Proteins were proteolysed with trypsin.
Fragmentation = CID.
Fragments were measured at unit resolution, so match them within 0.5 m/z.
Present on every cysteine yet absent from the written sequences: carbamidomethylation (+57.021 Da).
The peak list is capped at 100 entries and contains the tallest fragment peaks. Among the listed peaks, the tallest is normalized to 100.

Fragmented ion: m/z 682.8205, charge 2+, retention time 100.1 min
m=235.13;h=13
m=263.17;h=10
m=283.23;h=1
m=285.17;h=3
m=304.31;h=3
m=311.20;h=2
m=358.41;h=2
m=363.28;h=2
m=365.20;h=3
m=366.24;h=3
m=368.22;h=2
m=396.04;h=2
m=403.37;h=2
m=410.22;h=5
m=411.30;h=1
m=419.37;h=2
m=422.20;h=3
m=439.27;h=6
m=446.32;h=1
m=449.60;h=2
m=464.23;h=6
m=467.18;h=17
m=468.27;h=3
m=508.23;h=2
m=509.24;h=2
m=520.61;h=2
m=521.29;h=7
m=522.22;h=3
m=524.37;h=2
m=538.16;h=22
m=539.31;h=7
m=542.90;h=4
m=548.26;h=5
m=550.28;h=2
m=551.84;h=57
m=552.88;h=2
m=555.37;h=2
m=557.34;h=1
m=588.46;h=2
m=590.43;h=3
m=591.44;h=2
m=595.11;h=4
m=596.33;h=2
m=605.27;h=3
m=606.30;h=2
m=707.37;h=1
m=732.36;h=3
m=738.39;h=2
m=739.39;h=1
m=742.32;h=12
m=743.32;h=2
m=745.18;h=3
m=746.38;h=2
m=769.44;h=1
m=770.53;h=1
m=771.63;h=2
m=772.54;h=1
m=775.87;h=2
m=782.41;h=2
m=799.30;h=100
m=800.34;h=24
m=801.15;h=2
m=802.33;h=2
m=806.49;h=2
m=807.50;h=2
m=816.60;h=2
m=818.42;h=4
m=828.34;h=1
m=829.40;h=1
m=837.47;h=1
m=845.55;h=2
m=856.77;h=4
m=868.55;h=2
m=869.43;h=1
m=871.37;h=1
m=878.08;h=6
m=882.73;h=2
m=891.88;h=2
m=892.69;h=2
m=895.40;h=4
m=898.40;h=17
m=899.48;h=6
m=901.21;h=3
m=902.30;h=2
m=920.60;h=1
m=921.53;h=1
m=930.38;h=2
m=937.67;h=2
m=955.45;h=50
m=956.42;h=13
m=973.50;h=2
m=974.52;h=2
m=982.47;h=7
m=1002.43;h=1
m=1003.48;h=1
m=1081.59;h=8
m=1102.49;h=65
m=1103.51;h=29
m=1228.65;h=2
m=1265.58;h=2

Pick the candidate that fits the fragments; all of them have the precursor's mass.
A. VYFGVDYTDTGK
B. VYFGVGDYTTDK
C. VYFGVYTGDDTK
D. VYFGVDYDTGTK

Selected: B, VYFGVGDYTTDK. For the b and y ions, the match counts are 11 for A, 16 for B, 12 for C and 11 for D.

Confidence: 0.99
Fragment assignments: a2+ = 235.13, b2+ = 263.17, y3+ = 363.28, b3+ = 410.22, b3+ isotope = 411.30, a4+ = 439.27, y4+ = 464.23, b4+ = 467.18, b4+ isotope = 468.27, a5+ = 538.16, b5-H2O+ = 548.26, y10++ = 551.84, b6-H2O+ = 605.27, y6+ = 742.32, y6+ isotope = 743.32, y7+ = 799.30, y7+ isotope = 800.34, y8+ = 898.40, y8+ isotope = 899.48, y9+ = 955.45, y9+ isotope = 956.42, y10+ = 1102.49, b10+ = 1103.51